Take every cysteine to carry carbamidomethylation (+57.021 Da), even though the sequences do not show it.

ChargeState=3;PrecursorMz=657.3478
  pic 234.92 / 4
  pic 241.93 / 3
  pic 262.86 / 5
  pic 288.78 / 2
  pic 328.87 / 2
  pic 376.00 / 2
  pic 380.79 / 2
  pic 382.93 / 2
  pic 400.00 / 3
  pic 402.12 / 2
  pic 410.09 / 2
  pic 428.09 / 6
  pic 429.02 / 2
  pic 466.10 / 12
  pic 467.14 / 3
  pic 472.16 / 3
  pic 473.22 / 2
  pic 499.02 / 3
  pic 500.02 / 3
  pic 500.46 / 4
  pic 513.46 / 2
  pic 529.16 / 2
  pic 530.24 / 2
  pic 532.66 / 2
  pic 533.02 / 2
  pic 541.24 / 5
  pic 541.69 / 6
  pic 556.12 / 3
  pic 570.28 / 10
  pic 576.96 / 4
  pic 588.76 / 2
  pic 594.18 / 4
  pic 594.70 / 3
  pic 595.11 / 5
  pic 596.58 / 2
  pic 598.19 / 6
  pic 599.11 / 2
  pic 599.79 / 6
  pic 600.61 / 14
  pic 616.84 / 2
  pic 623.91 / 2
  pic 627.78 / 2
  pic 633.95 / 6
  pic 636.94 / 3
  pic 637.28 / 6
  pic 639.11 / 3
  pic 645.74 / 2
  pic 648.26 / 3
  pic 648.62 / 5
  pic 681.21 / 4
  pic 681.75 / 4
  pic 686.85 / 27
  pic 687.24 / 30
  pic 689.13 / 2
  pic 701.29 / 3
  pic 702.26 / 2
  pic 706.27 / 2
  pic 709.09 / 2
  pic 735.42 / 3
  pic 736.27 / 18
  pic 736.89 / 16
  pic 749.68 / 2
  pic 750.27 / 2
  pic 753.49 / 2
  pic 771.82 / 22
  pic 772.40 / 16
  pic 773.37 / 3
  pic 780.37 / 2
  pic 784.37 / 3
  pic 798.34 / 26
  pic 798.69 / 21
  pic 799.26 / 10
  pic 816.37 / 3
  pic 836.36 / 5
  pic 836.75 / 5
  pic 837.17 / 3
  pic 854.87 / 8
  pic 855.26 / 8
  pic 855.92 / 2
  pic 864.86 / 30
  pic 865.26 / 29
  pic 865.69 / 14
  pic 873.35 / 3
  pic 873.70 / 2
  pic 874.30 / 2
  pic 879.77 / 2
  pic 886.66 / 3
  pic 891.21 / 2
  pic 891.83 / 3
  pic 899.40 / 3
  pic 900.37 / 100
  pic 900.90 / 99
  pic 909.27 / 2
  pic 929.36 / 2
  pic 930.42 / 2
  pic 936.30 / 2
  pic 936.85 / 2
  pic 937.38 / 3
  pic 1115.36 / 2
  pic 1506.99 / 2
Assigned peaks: y8 816.37; y9 873.70; y14++ 687.24; y15++ 736.27; y16++ 771.82; y17++ 836.36; y18++ 864.86; y19++ 900.37; y19+++ 600.61; b5 428.09; b7 598.19; b16++ 735.42; y8-H2O 798.34; b8-H2O 637.28; y6-H2O or a7 570.28; b5 isotope 429.02; b7 isotope 599.11
Putative peptide: AVAGEAVGYAHAGDLSVAALK (99%)
Monoisotopic mass: 1969.0269 Da
Precursor mass error: -2.7 ppm
Backbone bonds with an ion: 9 of 20
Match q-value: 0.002
Order not fixed by the main ion series: A1-V2, G8-A12, D14-S16, V17-K21

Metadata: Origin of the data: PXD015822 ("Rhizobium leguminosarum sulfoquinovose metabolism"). The material is from Rhizobium cf. leguminosarum. Recorded for this sample: material: whole cell lysate; treatment: sulfoquinovose. The enzyme used for digestion was trypsin. Spectra were acquired by CID fragmentation; the instrument was LTQ Orbitrap Elite. Fragment m/z values are accurate only to about 0.5.